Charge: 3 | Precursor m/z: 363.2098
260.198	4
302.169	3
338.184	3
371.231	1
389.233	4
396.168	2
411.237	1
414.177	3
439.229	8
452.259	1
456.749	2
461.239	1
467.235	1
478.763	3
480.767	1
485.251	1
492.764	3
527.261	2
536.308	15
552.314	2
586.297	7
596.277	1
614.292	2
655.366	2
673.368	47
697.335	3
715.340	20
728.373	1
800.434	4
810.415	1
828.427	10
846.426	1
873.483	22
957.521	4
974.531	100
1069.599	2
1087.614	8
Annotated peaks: 260.198 [y2 +LK]; 536.308 [y4 +FE]; 673.368 [y5 +H]; 873.483 [y6 +K[Lactyl]]; 974.531 [y7 +T]; 552.314 [b4]; 828.427 [b6 +FE]; 371.231 [y3-H2O]; 478.763 [y7-H2O 2+]; 810.415 [b6-H2O]; 800.434 [a6]; 1087.614 [precursor]; 302.169 [int(TK[Lactyl])]; 338.184 [int(K[Lactyl]H)]; 396.168 [int(HFE-H2O)]; 414.177 [int(HFE)]; 439.229 [int(TK[Lactyl]H)]; 485.251 [int(K[Lactyl]HF)]; 527.261 [int(HFEL)]; 586.297 [int(TK[Lactyl]HF)]; 614.292 [int(K[Lactyl]HFE)]
Peptide candidates: {"ITK[Lactyl]HFELK": "90%"}
Mods: lactylation on K3
Molecular formula: C51H82N12O14
Theoretical neutral mass: 1086.6073 Da
Mass error: +0.2 ppm
Share of listed intensity explained: 83%
Measured neutral mass: 1086.608 Da

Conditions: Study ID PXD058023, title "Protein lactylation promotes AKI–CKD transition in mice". In terms of species, the sample is from Mus musculus. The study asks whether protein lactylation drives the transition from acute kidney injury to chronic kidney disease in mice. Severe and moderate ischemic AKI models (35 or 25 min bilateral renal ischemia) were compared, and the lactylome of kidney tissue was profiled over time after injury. Sample details: material: kidney. Digestion of the proteins employed trypsin. Spectrometer: timsTOF Pro. The peak lists were processed by MaxQuant, which moves fragments of known charge to their 1+ m/z.